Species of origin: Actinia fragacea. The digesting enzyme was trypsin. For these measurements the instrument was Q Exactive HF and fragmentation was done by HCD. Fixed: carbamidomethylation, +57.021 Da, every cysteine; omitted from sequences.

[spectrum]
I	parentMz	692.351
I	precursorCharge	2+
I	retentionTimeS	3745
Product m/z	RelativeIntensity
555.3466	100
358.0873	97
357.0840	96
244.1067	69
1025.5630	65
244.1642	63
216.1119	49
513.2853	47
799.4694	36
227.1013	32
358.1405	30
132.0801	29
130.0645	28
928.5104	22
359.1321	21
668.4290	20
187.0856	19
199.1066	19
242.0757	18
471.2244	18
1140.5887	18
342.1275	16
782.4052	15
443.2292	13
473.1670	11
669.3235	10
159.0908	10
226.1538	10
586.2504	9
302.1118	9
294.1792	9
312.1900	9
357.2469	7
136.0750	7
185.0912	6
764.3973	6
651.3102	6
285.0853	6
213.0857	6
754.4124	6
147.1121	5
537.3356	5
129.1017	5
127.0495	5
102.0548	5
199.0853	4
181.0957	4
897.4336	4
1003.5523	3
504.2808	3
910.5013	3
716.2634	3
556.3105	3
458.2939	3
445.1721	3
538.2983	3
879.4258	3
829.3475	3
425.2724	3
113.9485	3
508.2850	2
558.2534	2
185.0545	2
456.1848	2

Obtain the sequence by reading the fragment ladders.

For precursor m/z 692.351 and charge 2+: neutral mass 1382.687 Da.

y ions, from the C-terminus, starting at water plus a proton (19.018):
y1 147.1121: +128.0943 = K
y2 244.1642: +97.0521 = P
y3 357.2469: +113.0827 = L/I
y4 458.2939: +101.0470 = T
y5 555.3466: +97.0527 = P
y6 668.4290: +113.0824 = L/I
y7 799.4694: +131.0404 = M
y8 928.5104: +129.0410 = E
y9 1025.5630: +97.0526 = P
y10 1140.5887: +115.0257 = D
MH+ minus the last y ion: 243.11 = perhaps D + K, or G + W (order unknown)

For the b series, read from the N-terminus and start from a proton (1.007):
b2 244.1067: +243.0994 = perhaps D + Q, or E + N, or G + W (order unknown)
b3 359.1321: +115.0254 = D
b4 456.1848: +97.0527 = P
b6 716.2634: +260.0786 = perhaps E + M (order unknown)
b7 829.3475: +113.0841 = L/I

Putting the steps together: [243.0994]DPEMLPTLPK. This is not a full sequence. Leu and Ile weigh the same, so both are written L.

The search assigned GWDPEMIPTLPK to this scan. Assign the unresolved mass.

Gap 243.0994 -> GW (243.101)
Calculated mass 1382.690 Da; observed 1382.687 Da.

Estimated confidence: near certain
Marked peaks: 147.11: y1, 244.16: y2, 357.25: y3, 458.29: y4, 555.35: y5, 668.43: y6, 799.47: y7, 928.51: y8, 1025.56: y9, 513.29: y9++, 1140.59: y10, 244.11: b2, 359.13: b3, 456.18: b4, 716.26: b6, 829.35: b7, 129.10: y1-H2O, 226.15: y2-H2O, 537.34: y5-H2O, 910.50: y8-H2O, 504.28: y9-H2O++, 216.11: a2, 181.10: internal PT-H2O, 185.09: internal DP-CO, 199.11: internal PT, 213.09: internal DP, 227.10: internal PE, 294.18: internal IPT-H2O, 302.11: internal WD, 312.19: internal IPT, 342.13: internal DPE, 358.14: internal PEM, 425.27: internal IPTL, 443.23: internal MIPT, 471.22: internal PEMI, 473.17: internal DPEM, 669.32: internal PEMIPT, 102.05: immonium E, 159.09: immonium W